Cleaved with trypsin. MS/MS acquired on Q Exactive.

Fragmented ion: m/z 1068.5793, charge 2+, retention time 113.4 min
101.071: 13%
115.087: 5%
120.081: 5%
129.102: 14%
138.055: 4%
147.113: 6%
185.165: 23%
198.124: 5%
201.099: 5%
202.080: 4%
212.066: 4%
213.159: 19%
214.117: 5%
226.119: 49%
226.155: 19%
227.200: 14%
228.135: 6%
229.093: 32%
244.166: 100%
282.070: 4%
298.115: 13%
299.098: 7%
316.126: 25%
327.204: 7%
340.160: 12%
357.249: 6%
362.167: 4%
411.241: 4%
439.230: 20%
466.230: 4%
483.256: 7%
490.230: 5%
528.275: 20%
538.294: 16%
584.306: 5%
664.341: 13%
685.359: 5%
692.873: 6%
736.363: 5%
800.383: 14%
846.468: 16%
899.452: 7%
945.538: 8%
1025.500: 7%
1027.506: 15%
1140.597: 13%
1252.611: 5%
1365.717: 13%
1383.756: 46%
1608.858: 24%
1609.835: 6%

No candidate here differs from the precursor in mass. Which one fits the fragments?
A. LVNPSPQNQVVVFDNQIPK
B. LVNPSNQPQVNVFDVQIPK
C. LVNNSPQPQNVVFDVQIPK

Option C. Matched b and y ions per candidate: 5 for A, 8 for B and 10 for C.

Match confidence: near certain, 99%
Peak assignments:
mz,ion
101.071,imm. Q
120.081,imm. F
129.102,y1-H2O
147.113,y1
185.165,a2
198.124,int. PQ-CO
201.099,int. NN-CO
202.080,int. NS
213.159,b2
214.117,int. VN
226.119,int. PQ
226.155,y2-H2O
228.135,int. VQ
229.093,int. NN
244.166,y2
298.115,int. NNS-H2O
316.126,int. NNS
327.204,b3
340.160,int. PQN
357.249,y3
362.167,int. VFD
439.230,int. PQNV
490.230,int. FDVQ
528.275,b5
538.294,int. PQNVV
664.341,int. PQPQNV
736.363,b7-NH3
846.468,y7
945.538,y8
1383.756,y12
1608.858,y14